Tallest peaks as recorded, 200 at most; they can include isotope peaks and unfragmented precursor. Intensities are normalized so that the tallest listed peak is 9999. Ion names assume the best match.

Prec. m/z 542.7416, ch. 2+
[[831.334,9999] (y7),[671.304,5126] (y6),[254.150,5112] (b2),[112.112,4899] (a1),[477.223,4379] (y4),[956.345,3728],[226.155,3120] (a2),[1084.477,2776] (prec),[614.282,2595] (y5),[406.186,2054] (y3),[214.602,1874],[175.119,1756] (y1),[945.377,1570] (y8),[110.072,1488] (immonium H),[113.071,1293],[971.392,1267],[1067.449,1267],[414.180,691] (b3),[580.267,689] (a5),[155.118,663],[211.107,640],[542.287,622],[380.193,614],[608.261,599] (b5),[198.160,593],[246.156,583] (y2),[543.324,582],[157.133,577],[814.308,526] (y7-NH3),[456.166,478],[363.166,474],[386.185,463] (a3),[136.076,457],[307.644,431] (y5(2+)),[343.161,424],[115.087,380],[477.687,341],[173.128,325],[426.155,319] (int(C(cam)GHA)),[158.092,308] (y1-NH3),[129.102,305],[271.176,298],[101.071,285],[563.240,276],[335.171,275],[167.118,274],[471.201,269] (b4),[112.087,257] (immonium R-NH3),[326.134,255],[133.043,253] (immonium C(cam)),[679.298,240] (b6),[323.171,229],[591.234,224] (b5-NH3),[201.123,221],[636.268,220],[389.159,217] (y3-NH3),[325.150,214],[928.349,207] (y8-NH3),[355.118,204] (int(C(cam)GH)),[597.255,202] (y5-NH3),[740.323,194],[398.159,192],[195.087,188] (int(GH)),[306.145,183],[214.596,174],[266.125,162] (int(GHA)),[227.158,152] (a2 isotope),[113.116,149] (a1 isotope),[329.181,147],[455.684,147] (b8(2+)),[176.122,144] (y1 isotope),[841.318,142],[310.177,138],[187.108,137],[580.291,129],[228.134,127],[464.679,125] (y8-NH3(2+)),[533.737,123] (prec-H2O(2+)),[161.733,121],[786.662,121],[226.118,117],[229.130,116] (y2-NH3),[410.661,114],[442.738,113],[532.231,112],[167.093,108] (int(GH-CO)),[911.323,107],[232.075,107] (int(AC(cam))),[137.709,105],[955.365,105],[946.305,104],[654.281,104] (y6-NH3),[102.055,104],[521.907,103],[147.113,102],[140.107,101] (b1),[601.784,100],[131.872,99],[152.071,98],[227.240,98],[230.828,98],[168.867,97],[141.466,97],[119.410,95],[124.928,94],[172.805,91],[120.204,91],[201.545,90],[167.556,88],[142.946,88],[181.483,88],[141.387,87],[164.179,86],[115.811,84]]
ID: (+26)-INC(cam)GHAC(cam)AR - high, 90%
Precursor mass error: -1.4 ppm | Cleavages seen: 8 of 8 | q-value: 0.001

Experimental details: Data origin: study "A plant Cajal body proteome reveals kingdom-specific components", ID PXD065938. Source species: Nicotiana benthamiana. Experimental condition: material: leaf; extract: streptavidin-enriched biotinylated proteins; treatment: biotin labelling; method: Q Exactive HF, top7; pooled peak list. Proteolysis: trypsin. The peak lists were processed by MaxQuant, which moves fragments of known charge to their 1+ m/z.